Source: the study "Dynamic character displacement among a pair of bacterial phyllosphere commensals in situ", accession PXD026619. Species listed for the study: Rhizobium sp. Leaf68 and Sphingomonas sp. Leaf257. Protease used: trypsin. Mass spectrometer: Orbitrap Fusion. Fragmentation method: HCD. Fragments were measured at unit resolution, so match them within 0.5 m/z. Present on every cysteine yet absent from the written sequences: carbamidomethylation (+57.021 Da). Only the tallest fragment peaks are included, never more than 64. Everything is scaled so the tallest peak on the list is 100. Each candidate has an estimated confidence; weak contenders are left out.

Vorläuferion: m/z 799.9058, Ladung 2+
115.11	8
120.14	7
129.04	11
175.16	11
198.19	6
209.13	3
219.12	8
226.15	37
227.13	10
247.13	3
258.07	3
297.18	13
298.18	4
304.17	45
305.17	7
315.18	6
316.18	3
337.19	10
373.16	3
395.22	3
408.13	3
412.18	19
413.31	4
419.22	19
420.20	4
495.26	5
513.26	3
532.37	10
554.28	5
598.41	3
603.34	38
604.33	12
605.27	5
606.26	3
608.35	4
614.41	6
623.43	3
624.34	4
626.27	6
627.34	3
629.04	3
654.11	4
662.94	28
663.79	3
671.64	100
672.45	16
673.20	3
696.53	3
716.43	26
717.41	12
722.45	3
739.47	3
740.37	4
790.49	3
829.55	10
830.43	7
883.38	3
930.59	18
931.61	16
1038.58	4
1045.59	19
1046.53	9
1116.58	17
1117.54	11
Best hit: GAEPQADTLIAIDER
Posterior probability: 0.99
Formula: C67H111N19O26 | Calculated monoisotopic mass: 1597.7948 Da | Matched intensity: 58% | Bonds covered: 12 of 14 | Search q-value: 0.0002 | Source protein: Serine--tRNA ligase (serS, A0ABU5LPI1) | Position in protein: 22-36 | Observed mass: 1597.797 Da | Order not shown by the fragments: G1-A2, P4-Q5
Annotated peaks:
671.64: y12²⁺
304.17: y2
603.34: y5
716.43: y6
1045.59: y9
419.22: y3
930.59: y8
1116.58: y10
604.33: y5 iso1
717.41: y6 iso1
129.04: b2
1117.54: y10 iso1
175.16: y1
532.37: y4
337.19: b4-H2O
829.55: y7
1046.53: y9 iso1
554.28: b6
420.20: y3 iso1
258.07: b3
883.38: b9